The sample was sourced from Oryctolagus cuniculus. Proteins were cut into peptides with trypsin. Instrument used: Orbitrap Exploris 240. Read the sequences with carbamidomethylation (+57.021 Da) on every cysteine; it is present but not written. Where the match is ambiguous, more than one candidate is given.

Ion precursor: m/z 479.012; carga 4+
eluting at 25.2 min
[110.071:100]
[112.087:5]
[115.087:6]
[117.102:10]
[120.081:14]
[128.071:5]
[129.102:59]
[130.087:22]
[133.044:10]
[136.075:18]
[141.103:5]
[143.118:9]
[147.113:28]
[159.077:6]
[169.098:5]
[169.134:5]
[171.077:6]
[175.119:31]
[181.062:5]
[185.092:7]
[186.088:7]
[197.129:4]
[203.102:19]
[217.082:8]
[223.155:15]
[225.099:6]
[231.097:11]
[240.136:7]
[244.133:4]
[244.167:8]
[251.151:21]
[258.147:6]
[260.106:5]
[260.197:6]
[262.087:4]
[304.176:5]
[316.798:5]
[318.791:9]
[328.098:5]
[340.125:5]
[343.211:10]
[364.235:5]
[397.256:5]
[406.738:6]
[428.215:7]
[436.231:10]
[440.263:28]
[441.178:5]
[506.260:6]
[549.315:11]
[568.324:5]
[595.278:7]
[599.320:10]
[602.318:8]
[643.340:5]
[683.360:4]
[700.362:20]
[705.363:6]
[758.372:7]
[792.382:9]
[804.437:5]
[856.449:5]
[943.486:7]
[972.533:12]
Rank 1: HLANLPASHPVAHQPPAR
ID confidence: almost certain
Molecular formula: C85H133N29O22; Calculated mass: 1912.0180 Da; Source protein: APC membrane recruitment protein 2 (AMER2, G1STE5); Organism: Oryctolagus cuniculus; Observed mass: 1912.019 Da
Assigned peaks: 175.119 = y1; 343.211 = y3; 440.263 = y4; 568.324 = y5; 972.533 = y9; 251.151 = b2; 436.231 = b4; 549.315 = b5; 804.437 = b8; 304.176 = b3-H2O; 223.155 = a2; 110.071 = immonium H; 112.087 = immonium R-NH3